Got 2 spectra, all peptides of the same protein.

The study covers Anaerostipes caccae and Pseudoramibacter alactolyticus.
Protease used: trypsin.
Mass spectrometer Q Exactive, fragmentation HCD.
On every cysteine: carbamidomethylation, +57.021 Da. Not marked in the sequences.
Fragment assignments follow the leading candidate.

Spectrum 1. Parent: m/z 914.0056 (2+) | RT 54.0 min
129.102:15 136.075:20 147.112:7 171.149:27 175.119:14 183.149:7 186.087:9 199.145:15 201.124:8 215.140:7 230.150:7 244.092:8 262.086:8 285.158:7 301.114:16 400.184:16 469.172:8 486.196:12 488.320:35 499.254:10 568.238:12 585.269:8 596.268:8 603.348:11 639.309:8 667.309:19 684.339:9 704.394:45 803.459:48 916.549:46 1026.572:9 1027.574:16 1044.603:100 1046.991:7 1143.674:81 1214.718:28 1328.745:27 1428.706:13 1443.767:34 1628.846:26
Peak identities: y1 +R = 175.119; y4 +SII = 488.320; y5 +D = 603.348; y6 +T = 704.394; y7 +V = 803.459; y8 +L = 916.549; y9 +Q = 1044.603; y10 +V = 1143.674; y11 +A = 1214.718; y12 +N = 1328.745; y13 +D = 1443.767; y15 +GQ = 1628.846; b2 +VV = 199.145; b5 +GQD = 499.254; b7 +NA = 684.339; y9-NH3 = 1027.574; b6-NH3 = 596.268; b7-NH3 = 667.309; a2 = 171.149; GQ internal = 186.087; VT internal = 201.124; QD internal = 244.092; VGQ internal = 285.158; GQD internal = 301.114; VGQD internal = 400.184
Suggested sequence: VVGQDNAVQLVTDSIIR
Estimated confidence: 0.99

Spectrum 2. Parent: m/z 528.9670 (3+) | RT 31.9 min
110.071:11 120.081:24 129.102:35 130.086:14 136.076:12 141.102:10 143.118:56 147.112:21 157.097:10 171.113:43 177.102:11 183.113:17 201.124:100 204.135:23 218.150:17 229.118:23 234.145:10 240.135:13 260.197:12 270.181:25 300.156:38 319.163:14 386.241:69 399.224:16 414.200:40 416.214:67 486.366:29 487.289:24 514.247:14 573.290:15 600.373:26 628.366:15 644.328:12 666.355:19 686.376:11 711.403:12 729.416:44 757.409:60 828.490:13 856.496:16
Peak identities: y1 +K = 147.112; y2 +A = 218.150; y4 +PA = 386.241; y5 +T = 487.289; y6 +L = 600.373; y7 +E = 729.416; y8 +V = 828.490; b2 +LS = 201.124; b5 +DKE = 573.290; b6 +L = 686.376; b7 +A = 757.409; y1-H2O = 129.102; y1-NH3 = 130.086; y7-H2O = 711.403; b2-H2O = 183.113; AV-CO internal = 143.118; AV internal = 171.113; VE internal = 229.118; PAA internal = 240.135; AVE internal = 300.156
Suggested sequence: LSDKELAVELTPAAK
Estimated confidence: 0.99

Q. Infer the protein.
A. Chaperone protein ClpB (clpB, B0MBB1, Anaerostipes caccae).

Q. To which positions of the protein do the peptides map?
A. VVGQDNAVQLVTDSIIR (601-617), LSDKELAVELTPAAK (819-833).

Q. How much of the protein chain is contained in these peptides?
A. 4% (32 of 891 residues).